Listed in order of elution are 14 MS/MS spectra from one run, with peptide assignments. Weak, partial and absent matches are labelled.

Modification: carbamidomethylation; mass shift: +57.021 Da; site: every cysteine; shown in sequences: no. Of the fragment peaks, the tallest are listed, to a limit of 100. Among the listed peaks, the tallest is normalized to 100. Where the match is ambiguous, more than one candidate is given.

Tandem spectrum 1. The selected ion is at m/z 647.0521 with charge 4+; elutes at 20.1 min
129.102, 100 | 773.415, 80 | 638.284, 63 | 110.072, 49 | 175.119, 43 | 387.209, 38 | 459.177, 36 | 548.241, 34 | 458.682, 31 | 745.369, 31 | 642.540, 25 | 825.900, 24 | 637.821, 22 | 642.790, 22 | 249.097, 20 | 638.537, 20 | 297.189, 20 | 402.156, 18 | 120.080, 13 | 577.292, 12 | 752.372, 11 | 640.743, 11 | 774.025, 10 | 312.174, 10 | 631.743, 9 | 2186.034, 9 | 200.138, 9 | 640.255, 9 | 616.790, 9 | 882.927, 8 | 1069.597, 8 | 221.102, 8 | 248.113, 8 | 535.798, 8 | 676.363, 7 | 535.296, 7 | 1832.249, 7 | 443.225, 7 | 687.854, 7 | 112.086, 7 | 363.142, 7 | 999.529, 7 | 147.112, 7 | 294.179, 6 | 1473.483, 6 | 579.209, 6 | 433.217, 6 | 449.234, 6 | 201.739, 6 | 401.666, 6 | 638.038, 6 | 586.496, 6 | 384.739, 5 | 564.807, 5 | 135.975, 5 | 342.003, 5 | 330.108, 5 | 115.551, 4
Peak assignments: y6 at 773.42, imm H at 110.07, y1 at 175.12, y6^2 at 387.21, b8-NH3^2 at 459.18, b8-H2O^2 at 458.68, precursor-NH3^4 at 642.54, y14^2 at 825.90, precursor-NH3^4 isotope at 642.79, b2-NH3 at 249.10, int. PAK at 297.19, b7-NH3^2 at 402.16, imm F at 120.08, y4 at 577.29, y13^2 at 752.37, b11-NH3^2 at 640.74, y2 at 312.17, int. AK at 200.14, b11-H2O^2 at 640.26, y15^2 at 882.93, y9 at 1069.60, b2-H2O at 248.11, y9^2 isotope at 535.80, y5 at 676.36, y9^2 at 535.30, y12^2 at 687.85, imm R-NH3 at 112.09, b3-NH3 at 363.14, b5-NH3 at 579.21, y3 at 449.23, b7-H2O^2 at 401.67
Rank 1: QHNESSHNFESMSPAKPVQHHR at M+1
Posterior probability: 0.95
Alternatives: n/a

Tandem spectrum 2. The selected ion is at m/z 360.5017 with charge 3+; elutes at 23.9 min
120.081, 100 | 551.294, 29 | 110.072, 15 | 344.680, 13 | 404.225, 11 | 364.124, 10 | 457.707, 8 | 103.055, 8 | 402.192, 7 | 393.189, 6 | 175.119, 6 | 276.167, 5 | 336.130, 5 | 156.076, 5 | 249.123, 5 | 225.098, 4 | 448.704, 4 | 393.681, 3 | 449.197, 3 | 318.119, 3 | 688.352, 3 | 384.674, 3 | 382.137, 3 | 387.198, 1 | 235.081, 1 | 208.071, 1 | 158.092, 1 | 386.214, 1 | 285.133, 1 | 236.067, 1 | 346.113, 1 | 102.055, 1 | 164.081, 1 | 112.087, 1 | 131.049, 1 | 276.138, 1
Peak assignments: imm F at 120.08, y4 at 551.29, imm H at 110.07, y5^2 at 344.68, y3 at 404.23, int. EN[Deamidated]H-H2O at 364.12, y7-H2O^2 at 457.71, y6^2 at 402.19, y6-H2O^2 at 393.19, y1 at 175.12, y2 at 276.17, a2 at 249.12, y6-NH3^2 at 393.68, y5 at 688.35, int. EN[Deamidated]H at 382.14, y3-NH3 at 387.20, y1-NH3 at 158.09, y3-H2O at 386.21, int. HF at 285.13, imm E at 102.06, imm R-NH3 at 112.09
Rank 1: FEN[Deamidated]HFQTR
Posterior probability: 0.99
Alternatives: n/a

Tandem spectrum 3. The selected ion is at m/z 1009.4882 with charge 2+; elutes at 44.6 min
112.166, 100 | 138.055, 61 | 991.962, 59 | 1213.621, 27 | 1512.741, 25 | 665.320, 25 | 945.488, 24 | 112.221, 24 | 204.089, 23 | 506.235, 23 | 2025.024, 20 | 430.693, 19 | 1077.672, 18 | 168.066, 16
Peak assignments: nothing assigned
Rank 1: unidentified

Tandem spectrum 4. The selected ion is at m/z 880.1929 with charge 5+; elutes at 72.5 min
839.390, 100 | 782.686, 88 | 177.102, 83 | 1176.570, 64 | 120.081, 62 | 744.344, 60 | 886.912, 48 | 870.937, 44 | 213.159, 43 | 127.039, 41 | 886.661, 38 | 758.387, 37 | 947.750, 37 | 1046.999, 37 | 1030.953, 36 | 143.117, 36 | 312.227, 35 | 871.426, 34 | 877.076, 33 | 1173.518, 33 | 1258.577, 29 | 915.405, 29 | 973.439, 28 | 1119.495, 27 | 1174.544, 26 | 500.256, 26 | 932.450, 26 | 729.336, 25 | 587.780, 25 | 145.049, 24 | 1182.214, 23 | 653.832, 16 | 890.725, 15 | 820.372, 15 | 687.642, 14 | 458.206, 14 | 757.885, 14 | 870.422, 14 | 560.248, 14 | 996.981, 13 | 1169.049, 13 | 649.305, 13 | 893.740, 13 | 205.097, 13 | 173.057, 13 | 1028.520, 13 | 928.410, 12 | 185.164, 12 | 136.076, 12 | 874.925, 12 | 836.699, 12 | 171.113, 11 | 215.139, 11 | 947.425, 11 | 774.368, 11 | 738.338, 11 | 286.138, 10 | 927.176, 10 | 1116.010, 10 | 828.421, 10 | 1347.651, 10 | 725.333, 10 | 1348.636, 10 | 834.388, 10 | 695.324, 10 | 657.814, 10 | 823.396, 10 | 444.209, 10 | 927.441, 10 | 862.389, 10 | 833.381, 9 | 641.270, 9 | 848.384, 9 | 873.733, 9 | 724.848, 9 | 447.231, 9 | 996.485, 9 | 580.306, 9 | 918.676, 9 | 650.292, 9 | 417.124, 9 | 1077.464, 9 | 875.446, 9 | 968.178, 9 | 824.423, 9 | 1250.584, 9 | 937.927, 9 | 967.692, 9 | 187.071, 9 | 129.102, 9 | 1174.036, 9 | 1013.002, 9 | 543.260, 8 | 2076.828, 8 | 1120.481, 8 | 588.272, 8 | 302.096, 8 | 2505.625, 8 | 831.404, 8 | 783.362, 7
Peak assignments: a2 at 143.12, y8-H2O at 915.41, y9 at 1119.50, b7 at 820.37, y8-H2O^2 at 458.21, y9^2 at 560.25, imm Y at 136.08, b2 at 171.11, b3 at 286.14, b10^2 at 641.27, y20-H2O^2 at 1250.58, y1-H2O at 129.10
Rank 1: GLDYENKDWCPELEELHYQAAWRNMQWDHCTSVSK at M+1
Posterior probability: 0.50
Alternatives: n/a

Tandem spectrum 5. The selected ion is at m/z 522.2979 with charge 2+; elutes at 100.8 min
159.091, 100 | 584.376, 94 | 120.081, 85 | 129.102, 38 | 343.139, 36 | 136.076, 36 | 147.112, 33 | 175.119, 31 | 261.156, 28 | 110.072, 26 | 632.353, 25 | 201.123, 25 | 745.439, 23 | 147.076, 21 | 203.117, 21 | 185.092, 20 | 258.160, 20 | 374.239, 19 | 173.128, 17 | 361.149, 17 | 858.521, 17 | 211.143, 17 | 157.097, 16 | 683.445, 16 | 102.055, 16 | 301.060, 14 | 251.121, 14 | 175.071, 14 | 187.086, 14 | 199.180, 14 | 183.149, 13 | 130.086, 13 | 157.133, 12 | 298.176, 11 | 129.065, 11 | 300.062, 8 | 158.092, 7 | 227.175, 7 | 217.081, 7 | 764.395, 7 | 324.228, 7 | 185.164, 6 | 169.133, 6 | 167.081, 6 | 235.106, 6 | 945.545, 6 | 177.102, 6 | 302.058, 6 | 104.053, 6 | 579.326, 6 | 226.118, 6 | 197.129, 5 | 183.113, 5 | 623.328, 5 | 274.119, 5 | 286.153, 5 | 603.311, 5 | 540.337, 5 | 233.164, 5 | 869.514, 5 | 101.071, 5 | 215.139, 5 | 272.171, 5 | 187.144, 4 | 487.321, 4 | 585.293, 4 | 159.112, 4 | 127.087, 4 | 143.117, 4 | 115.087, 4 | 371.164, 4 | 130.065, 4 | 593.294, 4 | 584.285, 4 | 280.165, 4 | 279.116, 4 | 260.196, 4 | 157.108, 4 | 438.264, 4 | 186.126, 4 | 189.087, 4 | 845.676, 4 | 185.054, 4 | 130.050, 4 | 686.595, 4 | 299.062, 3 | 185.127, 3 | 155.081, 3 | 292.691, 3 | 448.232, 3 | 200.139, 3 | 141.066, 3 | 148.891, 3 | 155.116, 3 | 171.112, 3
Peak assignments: imm W at 159.09, y5 at 584.38, y1-H2O at 129.10, b3-H2O at 343.14, y1 at 147.11, y2 at 261.16, a2 at 147.08, y3 at 374.24, b3 at 361.15, y6 at 683.45, b2 at 175.07, y1-NH3 at 130.09, int. PLL at 324.23, y7 at 869.51, y4 at 487.32, y5^2 at 292.69
Rank 1: SSWVPLLNK
Posterior probability: 0.99
Alternatives: n/a

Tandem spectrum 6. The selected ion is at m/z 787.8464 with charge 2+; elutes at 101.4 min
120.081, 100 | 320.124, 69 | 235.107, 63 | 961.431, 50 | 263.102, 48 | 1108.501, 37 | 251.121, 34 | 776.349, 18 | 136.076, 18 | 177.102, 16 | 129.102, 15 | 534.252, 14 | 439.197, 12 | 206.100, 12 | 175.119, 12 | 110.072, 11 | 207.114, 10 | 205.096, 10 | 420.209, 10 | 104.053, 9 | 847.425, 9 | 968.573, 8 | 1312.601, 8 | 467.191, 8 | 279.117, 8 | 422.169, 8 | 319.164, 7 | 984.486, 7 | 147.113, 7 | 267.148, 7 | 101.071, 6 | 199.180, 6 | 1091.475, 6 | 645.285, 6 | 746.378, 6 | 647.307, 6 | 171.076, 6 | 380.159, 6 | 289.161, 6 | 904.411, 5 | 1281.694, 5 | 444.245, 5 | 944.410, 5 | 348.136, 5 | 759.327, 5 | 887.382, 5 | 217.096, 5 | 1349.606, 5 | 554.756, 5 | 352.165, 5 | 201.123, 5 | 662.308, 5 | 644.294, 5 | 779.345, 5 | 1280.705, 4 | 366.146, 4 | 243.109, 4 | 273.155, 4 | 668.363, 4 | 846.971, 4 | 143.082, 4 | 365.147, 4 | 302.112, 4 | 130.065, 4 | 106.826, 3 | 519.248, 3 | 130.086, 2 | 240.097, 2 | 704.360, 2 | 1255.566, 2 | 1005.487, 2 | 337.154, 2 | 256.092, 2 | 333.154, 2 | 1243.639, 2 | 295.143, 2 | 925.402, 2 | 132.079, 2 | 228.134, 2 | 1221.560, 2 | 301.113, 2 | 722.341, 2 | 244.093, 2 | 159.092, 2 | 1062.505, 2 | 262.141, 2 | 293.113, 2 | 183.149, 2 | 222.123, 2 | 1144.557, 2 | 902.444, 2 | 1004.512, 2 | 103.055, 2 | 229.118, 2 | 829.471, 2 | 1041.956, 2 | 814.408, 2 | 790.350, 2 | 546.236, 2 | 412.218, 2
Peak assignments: imm F at 120.08, b3 at 320.12, a2 at 235.11, y9 at 961.43, b2 at 263.10, y10 at 1108.50, y7 at 776.35, int. FG-CO at 177.10, y1-H2O at 129.10, y5 at 534.25, a4 at 439.20, int. FG at 205.10, y4 at 420.21, y12 at 1312.60, b4 at 467.19, y3 at 319.16, y1 at 147.11, int. FF-CO at 267.15, imm Q at 101.07, y10-NH3 at 1091.48, y6-NH3 at 645.29, y8 at 904.41, y9-NH3 at 944.41, y7-NH3 at 759.33, y8-NH3 at 887.38, y10^2 at 554.76, int. FGF at 352.17, y6 at 662.31, y6-H2O at 644.29, int. QN at 243.11, b3-H2O at 302.11, y1-NH3 at 130.09, y11 at 1255.57, int. FGQ at 333.15, int. FF at 295.14, y2 at 262.14, y10-NH3^2 at 546.24
Rank 1: DFGFFGQNQNTGS[Formyl]K
Posterior probability: 0.90
Alternatives: n/a

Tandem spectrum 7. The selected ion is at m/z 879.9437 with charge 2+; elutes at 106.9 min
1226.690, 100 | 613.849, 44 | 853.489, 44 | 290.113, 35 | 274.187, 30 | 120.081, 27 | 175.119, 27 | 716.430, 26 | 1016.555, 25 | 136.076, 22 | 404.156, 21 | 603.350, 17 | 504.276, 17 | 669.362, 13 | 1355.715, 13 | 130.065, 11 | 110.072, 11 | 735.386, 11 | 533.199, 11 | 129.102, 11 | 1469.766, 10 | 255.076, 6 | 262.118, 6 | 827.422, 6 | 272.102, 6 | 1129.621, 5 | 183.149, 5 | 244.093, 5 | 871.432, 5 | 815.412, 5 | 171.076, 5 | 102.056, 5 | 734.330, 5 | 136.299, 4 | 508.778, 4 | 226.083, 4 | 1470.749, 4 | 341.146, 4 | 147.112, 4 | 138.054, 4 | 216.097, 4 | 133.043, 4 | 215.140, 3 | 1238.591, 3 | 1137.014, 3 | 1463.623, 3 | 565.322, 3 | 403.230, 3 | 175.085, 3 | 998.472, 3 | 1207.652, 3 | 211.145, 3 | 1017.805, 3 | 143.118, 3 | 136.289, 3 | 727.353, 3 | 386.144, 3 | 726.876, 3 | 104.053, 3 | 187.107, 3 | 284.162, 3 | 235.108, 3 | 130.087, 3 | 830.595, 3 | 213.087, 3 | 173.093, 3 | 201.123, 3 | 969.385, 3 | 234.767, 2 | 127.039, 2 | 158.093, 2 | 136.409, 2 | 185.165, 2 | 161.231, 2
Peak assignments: y10 at 1226.69, y10^2 at 613.85, y7 at 853.49, b2 at 290.11, y2 at 274.19, y1 at 175.12, y6 at 716.43, y8 at 1016.56, imm Y at 136.08, b3 at 404.16, y5 at 603.35, y4 at 504.28, y11-H2O^2 at 669.36, imm H at 110.07, y12^2 at 735.39, b4 at 533.20, y12 at 1469.77, a2 at 262.12, y13-H2O^2 at 827.42, b2-H2O at 272.10, int. PL-CO at 183.15, int. NE at 244.09, precursor-NH3^2 at 871.43, imm E at 102.06, y8^2 at 508.78, int. NE-H2O at 226.08, int. NEP at 341.15, int. NE-CO at 216.10, b10-NH3 at 1238.59, y9^2 at 565.32, y3 at 403.23, int. PL at 211.15, b3-H2O at 386.14, y12-NH3^2 at 726.88, int. VT at 201.12, y1-NH3 at 158.09
Rank 1: SW[Oxidation]NEPLYHLVTEVR
Posterior probability: 0.75
Alternatives: n/a

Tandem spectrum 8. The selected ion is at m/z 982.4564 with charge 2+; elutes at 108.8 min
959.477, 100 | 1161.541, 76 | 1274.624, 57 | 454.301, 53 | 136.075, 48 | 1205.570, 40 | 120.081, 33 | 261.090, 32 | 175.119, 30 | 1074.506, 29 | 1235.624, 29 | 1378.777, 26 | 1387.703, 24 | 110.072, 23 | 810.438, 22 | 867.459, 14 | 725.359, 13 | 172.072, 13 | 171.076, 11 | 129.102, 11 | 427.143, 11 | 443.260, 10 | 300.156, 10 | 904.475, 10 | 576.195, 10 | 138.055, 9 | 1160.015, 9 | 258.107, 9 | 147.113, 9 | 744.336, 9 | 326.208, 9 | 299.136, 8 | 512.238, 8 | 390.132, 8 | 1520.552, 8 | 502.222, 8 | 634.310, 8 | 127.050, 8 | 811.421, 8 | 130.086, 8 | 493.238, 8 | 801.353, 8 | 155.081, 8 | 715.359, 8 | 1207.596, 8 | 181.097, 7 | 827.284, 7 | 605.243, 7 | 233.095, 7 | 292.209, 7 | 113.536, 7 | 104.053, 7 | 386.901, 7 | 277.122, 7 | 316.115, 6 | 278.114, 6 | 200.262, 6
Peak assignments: y9 at 959.48, y11 at 1161.54, y12 at 1274.62, b2 at 261.09, y1 at 175.12, y10 at 1074.51, y13 at 1387.70, int. DAL at 300.16, b5 at 576.20, b3 at 390.13, y6 at 634.31, a2 at 233.10, imm M at 104.05, int. EDA at 316.12
Rank 1: MEEDALLSDPVETSAEAR at M+1
Posterior probability: 0.99
Alternatives: n/a

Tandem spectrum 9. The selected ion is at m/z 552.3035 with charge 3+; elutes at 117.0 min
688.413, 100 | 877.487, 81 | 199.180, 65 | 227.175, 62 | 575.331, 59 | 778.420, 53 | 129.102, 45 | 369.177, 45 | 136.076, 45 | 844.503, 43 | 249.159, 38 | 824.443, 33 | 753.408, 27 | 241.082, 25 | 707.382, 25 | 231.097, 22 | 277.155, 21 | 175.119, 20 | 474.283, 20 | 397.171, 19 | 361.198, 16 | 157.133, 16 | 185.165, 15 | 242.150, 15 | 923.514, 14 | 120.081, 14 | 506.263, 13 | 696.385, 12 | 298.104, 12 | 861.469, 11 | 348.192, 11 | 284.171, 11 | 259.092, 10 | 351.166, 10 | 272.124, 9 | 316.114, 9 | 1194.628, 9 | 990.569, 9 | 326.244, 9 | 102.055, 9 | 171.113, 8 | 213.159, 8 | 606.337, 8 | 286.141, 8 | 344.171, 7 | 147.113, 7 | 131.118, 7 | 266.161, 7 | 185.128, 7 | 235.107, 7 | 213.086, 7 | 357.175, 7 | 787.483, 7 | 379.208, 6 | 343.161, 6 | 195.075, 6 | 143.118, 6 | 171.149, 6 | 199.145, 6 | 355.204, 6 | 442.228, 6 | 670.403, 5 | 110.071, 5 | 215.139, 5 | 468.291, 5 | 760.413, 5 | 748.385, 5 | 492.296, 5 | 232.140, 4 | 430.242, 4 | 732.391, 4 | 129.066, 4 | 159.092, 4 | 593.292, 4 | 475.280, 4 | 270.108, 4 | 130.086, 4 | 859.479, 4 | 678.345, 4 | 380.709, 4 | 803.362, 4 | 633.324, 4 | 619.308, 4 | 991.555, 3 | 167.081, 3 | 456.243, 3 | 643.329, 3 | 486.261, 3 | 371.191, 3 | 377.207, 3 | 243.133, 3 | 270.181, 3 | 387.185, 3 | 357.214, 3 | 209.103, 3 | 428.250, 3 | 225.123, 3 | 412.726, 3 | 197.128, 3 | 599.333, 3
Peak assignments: y1-H2O at 129.10, imm Y at 136.08, a2 at 249.16, y8 at 824.44, y7 at 753.41, b2 at 277.16, y9 at 923.51, y6 at 696.39, b3 at 348.19, y2 at 284.17, y12 at 1194.63, y1 at 147.11, y2-H2O at 266.16, y3 at 355.20, imm H at 110.07, y4 at 468.29, b7 at 732.39, y1-NH3 at 130.09, b6 at 633.32, y7^2 at 377.21, y8^2 at 412.73, y5 at 599.33
Rank 1: IYAIGDVVAGPMLAHK
Posterior probability: 0.99
Alternatives: n/a

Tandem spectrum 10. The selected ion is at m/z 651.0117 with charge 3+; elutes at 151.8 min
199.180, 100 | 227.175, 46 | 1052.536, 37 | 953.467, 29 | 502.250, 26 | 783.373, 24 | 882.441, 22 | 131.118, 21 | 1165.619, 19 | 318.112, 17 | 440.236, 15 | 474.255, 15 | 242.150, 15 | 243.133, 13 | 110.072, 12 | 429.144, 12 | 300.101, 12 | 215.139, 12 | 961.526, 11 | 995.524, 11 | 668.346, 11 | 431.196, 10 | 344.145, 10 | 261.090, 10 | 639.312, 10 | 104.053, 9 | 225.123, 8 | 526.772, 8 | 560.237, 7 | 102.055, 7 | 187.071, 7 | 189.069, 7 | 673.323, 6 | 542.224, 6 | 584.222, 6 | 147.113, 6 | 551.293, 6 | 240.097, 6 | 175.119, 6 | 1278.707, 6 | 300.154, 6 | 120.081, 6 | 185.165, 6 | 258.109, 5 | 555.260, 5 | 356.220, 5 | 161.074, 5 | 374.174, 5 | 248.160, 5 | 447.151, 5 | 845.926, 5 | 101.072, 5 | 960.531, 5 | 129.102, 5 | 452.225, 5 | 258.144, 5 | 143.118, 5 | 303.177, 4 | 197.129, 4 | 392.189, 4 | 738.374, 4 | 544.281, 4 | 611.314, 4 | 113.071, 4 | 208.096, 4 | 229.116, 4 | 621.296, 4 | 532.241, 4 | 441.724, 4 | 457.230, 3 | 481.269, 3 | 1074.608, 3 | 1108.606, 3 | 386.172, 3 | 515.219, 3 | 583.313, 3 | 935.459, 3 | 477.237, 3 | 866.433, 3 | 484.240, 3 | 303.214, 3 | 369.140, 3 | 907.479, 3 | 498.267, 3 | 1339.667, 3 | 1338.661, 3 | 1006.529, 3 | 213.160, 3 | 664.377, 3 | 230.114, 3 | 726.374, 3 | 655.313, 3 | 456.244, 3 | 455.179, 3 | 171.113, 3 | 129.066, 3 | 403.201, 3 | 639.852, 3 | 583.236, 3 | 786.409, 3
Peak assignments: a2 at 199.18, b2 at 227.18, y9 at 1052.54, y8 at 953.47, y4 at 502.25, y10 at 1165.62, int. EGM at 318.11, int. LE at 243.13, imm H at 110.07, int. EGM-H2O at 300.10, int. LE-CO at 215.14, int. LEGM at 431.20, int. ME at 261.09, y5 at 639.31, imm M at 104.05, int. LE-H2O at 225.12, y9^2 at 526.77, imm E at 102.06, int. EG at 187.07, int. GM at 189.07, b6 at 673.32, y1 at 147.11, y11 at 1278.71, int. LEG at 300.15, int. IV-CO at 185.17, b3 at 356.22, int. GM-CO at 161.07, int. MEL at 374.17, int. EGME at 447.15, imm Q at 101.07, y1-H2O at 129.10, int. SQVH at 452.23, y2-H2O at 258.14, y6 at 738.37, b5 at 544.28, y5-H2O at 621.30, y10^2 at 583.31, y8-H2O at 935.46, y8^2 at 477.24, y7 at 866.43, y4-H2O at 484.24, int. IV at 213.16, b6-H2O at 655.31, y11^2 at 639.85, b7 at 786.41
Rank 1: LLEGMELIVSQVHPET[Formyl]K
Posterior probability: 0.45
Alternatives: n/a

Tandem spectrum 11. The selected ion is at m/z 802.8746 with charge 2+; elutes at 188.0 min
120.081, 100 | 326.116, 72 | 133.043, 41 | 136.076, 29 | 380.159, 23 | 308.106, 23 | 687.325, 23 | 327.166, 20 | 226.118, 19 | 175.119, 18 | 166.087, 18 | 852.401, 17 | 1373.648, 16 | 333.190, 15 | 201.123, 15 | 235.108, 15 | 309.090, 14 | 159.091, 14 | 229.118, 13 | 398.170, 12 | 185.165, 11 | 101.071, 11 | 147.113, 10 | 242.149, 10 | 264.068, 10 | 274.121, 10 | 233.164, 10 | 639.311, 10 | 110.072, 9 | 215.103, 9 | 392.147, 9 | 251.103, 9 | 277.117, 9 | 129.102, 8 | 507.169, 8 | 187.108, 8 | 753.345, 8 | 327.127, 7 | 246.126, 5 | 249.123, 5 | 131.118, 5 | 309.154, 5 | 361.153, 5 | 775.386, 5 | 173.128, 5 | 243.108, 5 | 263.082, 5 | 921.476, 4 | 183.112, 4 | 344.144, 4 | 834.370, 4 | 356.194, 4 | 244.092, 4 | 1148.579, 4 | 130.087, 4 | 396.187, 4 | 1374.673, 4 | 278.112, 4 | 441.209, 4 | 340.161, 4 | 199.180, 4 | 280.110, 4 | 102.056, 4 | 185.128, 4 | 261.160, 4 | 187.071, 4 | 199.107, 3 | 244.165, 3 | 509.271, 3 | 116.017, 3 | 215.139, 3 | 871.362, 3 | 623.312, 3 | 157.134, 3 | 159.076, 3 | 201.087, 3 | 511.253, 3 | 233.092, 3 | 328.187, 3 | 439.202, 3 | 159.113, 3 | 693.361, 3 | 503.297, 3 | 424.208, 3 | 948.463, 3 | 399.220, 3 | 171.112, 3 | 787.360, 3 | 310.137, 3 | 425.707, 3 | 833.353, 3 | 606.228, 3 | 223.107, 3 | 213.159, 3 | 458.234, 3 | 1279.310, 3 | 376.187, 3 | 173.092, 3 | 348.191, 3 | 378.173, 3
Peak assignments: imm F at 120.08, y2 at 326.12, imm C(cam) at 133.04, imm Y at 136.08, b3-H2O at 380.16, y2-H2O at 308.11, int. PQT at 327.17, y1 at 166.09, y7 at 852.40, b3 at 398.17, imm Q at 101.07, b5 at 639.31, b2 at 251.10, b6 at 753.35, int. PQT-H2O at 309.15, int. SLC at 361.15, y7-H2O at 834.37, int. LQN at 356.19, int. NPQT at 441.21, int. QNP at 340.16, b4 at 511.25, b2-H2O at 233.09, y3 at 439.20, a2 at 223.11, int. SFL at 348.19
Rank 1: YSFLQNPQTSLCF
Posterior probability: 0.99
Alternatives: n/a

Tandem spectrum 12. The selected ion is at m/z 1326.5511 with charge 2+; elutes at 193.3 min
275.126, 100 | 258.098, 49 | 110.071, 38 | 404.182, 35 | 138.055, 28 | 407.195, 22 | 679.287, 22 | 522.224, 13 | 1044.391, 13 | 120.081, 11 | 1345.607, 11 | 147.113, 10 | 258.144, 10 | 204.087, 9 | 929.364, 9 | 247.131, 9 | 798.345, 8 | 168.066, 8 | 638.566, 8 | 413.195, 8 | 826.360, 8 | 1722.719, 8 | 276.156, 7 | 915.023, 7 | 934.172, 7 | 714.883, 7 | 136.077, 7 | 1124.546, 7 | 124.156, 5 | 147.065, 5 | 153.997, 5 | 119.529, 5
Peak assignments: b2 at 275.13, imm H at 110.07, b3-H2O at 404.18, y3 at 407.20, b5 at 679.29, y4 at 522.22, y8 at 1044.39, imm F at 120.08, y1 at 147.11, y2-H2O at 258.14, y7 at 929.36, a2 at 247.13, y6 at 798.35, int. HFQ at 413.20, b6 at 826.36, y2 at 276.16
Rank 1: HHFQEFSFGGGLFDDMFEDMEK at M+2
Posterior probability: 0.75
Alternatives: HHFQ[Deamidated]EFSFGGGLFDDMFEDMEK at M+1 (prob. 0.10)
Either deamidation, or the instrument picked a heavier isotope.

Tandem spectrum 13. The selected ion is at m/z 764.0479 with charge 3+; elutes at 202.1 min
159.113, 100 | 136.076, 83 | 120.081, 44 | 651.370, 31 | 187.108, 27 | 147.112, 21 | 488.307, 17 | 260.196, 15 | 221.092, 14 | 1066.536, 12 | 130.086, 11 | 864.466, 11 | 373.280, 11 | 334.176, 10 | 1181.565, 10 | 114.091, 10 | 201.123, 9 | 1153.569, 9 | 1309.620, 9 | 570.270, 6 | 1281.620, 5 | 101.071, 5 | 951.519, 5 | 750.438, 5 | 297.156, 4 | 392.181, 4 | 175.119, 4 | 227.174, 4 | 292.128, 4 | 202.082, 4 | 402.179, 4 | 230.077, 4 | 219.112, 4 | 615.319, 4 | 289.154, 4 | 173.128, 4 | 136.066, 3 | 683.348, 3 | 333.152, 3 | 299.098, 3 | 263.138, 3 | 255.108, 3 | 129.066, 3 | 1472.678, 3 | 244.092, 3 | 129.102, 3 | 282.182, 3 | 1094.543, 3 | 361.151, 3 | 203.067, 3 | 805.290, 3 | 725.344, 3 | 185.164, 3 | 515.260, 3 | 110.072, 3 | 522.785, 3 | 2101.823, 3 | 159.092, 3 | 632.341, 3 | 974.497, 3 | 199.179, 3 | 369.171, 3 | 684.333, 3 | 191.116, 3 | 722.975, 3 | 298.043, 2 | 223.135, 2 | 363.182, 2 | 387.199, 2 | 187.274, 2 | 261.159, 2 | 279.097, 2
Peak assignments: a2 at 159.11, imm Y at 136.08, imm F at 120.08, y5 at 651.37, b2 at 187.11, y1 at 147.11, y4 at 488.31, y2 at 260.20, int. YG at 221.09, y9 at 1066.54, y1-NH3 at 130.09, y3 at 373.28, b3 at 334.18, y10 at 1181.57, int. SL at 201.12, y12 at 1309.62, int. GA-CO at 101.07, y8 at 951.52, y6 at 750.44, int. YDL at 392.18, int. LL at 227.17, int. YGA at 292.13, int. NS at 202.08, int. FA at 219.11, int. SL-CO at 173.13, int. FAN at 333.15, int. VY at 263.14, int. GA at 129.07, y13 at 1472.68, int. GAS[Formyl] at 244.09, y1-H2O at 129.10, int. DS at 203.07, int. LL-CO at 199.18, int. FA-CO at 191.12, b4-H2O at 387.20, int. YD at 279.10
Rank 1: SVFANSLVYGAS[Formyl]DSNVYDLLK
Posterior probability: 0.75
Alternatives: SVFANS[Formyl]LVYGASDSNVYDLLK (prob. 0.05)
The doubt is over which residue is modified.

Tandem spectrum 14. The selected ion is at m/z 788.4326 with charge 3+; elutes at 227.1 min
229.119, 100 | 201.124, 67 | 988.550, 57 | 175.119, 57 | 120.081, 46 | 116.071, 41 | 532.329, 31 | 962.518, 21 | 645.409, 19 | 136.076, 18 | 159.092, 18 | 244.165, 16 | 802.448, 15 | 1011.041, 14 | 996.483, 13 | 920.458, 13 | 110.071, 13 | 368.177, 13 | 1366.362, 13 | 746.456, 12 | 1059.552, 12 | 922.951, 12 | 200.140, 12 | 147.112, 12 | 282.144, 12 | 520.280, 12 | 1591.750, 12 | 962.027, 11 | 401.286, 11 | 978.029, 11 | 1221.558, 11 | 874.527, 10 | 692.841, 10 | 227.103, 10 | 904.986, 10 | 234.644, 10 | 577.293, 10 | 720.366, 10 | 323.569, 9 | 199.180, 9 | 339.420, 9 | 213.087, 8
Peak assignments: b2 at 229.12, a2 at 201.12, y8 at 988.55, y1 at 175.12, y4 at 532.33, y5 at 645.41, y6 at 746.46, y18^2 at 962.03, y3 at 401.29, y7 at 874.53, y17-NH3^2 at 904.99, int. PPPDLG at 577.29, int. PD at 213.09
Rank 1: VELPPPDLGPSSALNQTLMLLR at M+2
Posterior probability: 0.90
Alternatives: n/a

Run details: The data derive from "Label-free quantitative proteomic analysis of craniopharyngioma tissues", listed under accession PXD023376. The sample material stems from Homo sapiens. Recorded for this sample: material: tumor tissue; clinical group: adamantinomatous craniopharyngioma. The sample was digested using trypsin. The spectra come from Q Exactive Plus, and fragmentation was by HCD.